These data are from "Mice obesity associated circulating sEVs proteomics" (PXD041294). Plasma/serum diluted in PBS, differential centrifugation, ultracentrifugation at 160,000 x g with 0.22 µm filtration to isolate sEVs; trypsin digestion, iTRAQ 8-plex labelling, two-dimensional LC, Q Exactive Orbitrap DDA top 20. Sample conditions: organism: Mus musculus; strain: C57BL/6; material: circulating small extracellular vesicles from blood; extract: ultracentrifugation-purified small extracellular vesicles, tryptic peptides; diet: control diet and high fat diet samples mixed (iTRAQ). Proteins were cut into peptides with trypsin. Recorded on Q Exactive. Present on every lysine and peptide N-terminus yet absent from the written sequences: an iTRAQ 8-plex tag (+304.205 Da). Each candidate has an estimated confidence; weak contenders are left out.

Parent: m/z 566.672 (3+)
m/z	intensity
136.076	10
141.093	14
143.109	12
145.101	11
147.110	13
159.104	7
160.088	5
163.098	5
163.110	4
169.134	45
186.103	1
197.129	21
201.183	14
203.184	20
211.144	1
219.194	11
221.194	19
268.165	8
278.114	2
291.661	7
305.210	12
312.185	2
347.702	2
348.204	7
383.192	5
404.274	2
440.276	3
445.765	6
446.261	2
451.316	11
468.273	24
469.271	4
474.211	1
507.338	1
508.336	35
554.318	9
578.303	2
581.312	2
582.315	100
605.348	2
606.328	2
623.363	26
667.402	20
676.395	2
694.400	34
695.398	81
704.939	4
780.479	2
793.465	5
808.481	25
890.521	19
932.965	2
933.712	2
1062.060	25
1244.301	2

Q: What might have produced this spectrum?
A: YNILPVADGK [0.99]

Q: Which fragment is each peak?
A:
136.076,immonium Y
169.134,internal-PV-CO
197.129,internal-PV
211.144,internal-LP
268.165,internal-PVA
305.210,tag ion
312.185,y3^2+
347.702,y4^2+
383.192,internal-PVAD
440.276,a1
445.765,y6^2+
451.316,y1
468.273,b1
508.336,y2
554.318,a2
582.315,b2
605.348,y3-H2O
623.363,y3
667.402,a3
676.395,y4-H2O
694.400,y4
695.398,b3
793.465,y5
808.481,b4
890.521,y6

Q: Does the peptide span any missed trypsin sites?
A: There are none.